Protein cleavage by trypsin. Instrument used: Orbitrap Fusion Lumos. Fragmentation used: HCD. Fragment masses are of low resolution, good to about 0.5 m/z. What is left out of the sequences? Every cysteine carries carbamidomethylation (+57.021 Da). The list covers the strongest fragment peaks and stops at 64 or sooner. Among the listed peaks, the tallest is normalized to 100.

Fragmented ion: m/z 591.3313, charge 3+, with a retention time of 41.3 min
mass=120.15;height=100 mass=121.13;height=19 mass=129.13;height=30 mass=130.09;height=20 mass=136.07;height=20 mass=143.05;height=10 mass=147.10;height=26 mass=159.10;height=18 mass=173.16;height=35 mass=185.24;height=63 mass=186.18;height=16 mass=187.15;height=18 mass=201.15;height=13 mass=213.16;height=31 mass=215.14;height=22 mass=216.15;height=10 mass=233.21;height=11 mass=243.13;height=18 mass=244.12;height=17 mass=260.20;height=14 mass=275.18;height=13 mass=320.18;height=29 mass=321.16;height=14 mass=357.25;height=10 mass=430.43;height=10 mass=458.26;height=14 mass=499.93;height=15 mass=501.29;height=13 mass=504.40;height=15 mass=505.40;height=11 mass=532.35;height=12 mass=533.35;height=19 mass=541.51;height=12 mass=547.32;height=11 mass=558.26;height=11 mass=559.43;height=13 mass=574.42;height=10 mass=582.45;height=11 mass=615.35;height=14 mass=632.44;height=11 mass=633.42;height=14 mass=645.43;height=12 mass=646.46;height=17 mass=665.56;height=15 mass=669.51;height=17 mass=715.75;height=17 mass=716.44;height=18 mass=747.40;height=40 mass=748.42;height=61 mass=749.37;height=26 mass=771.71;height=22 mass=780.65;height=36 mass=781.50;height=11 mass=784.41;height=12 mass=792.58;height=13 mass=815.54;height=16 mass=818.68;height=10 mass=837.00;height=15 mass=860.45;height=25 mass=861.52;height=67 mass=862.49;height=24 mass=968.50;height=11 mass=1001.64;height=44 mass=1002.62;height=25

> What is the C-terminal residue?
K, that is, lysine.

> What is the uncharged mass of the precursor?
It comes to 1770.972 Da, via (m/z − 1.00728) × 3.

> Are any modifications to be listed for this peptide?
Negative.

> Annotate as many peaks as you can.
y1 = 147.10; y2 = 275.18; y4 = 532.35; y5 = 645.43; y7 = 815.54; y9 = 1001.64; y9^2 = 501.29; y12^2 = 665.56; y14^2 = 780.65; y15^2 = 837.00; b2 = 213.16; y1-H2O = 129.13; a2 = 185.24; y9+i = 1002.62

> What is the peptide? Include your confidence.
VLETTNLGEGLIEQKK
Match confidence: 99%